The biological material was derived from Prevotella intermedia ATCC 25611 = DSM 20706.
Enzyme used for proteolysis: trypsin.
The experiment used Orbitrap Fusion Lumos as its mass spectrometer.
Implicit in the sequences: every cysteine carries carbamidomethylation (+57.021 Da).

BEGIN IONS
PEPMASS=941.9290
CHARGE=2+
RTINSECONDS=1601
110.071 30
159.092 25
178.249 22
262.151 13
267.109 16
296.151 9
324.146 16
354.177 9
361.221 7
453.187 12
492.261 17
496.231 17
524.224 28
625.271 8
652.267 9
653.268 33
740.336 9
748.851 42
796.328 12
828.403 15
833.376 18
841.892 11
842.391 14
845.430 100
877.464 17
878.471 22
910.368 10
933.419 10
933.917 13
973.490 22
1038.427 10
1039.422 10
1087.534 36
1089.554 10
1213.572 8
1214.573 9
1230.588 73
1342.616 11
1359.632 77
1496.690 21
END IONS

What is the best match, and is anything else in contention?
AEWHEE[Methyl]NQPQQMVSR, probability 0.90

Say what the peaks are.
[(262.151, "y2"), (361.221, "y3"), (492.261, "y4"), (845.430, "y7"), (973.490, "y8"), (1087.534, "y9"), (1230.588, "y10"), (1359.632, "y11"), (1496.690, "y12"), (748.851, "y12²⁺"), (841.892, "y13²⁺"), (524.224, "b4"), (653.268, "b5"), (796.328, "b6"), (910.368, "b7"), (1038.427, "b8"), (828.403, "y7-NH3"), (1213.572, "y10-NH3"), (1342.616, "y11-NH3"), (740.336, "y12-NH3²⁺"), (833.376, "y13-NH3²⁺"), (496.231, "a4"), (625.271, "a5"), (933.419, "prec-NH3²⁺"), (267.109, "HE internal"), (296.151, "WH-CO internal"), (324.146, "WH internal"), (354.177, "QPQ internal"), (453.187, "EWH internal"), (110.071, "immonium H"), (159.092, "immonium W"), (842.391, "y13²⁺ isotope"), (933.917, "prec-NH3²⁺ isotope"), (1039.422, "b8 isotope"), (1214.573, "y10-NH3 isotope")]